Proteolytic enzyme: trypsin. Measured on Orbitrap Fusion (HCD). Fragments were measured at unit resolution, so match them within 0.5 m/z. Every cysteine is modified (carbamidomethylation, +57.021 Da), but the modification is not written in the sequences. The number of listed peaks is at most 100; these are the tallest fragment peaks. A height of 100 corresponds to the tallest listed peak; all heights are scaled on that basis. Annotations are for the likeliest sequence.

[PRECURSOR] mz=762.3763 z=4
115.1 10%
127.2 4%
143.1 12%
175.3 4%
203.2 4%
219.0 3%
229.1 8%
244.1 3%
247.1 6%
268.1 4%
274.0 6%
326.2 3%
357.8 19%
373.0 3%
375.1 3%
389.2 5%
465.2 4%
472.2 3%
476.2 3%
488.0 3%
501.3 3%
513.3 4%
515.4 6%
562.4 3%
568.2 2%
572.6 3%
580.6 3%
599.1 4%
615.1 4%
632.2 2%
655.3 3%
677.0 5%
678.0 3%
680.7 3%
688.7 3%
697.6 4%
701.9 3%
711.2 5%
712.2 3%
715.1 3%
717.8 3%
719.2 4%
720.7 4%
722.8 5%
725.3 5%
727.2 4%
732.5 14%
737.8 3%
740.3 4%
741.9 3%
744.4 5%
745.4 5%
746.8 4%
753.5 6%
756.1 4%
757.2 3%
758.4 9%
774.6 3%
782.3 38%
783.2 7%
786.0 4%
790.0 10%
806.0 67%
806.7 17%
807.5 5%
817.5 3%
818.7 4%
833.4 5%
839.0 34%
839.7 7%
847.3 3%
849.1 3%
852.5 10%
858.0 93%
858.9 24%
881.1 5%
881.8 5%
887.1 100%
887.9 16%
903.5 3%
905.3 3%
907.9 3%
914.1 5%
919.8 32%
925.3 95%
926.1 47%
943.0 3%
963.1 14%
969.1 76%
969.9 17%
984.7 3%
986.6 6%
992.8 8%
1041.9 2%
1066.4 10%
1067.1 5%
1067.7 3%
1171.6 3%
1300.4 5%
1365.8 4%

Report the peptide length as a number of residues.
A total of 28 residues.

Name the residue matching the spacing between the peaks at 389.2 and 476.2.
It works out to 87.0, which fits serine (S) (residue mass 87.0).

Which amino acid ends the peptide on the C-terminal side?
Arginine, i.e. R.

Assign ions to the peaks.
m/z 115.1: a2+
m/z 143.1: b2+
m/z 274.0: b3+
m/z 357.8: y5++
m/z 389.2: b4+
m/z 476.2: b5+
m/z 632.2: b7+
m/z 732.5: y12++
m/z 782.3: y20+++
m/z 790.0: y13++
m/z 806.0: y21+++
m/z 839.0: y22+++
m/z 858.0: y23+++
m/z 887.1: y24+++
m/z 903.5: y15++
m/z 925.3: y25+++
m/z 969.1: y26+++
m/z 1066.4: y18++

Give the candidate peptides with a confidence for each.
AAMDSGVAGRPVENIDAYAESLDRFVHR [secure]

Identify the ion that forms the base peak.
Ion y24+++ is the peak at m/z 887.1: the last 24 residues (SGVAGRPVENIDAYAESLDRFVHR), charge 3+.

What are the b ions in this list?
b2, b3, b4, b5 and b7.

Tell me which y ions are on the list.
y5, y12, y13, y15, y18, y20, y21, y22, y23, y24, y25 and y26.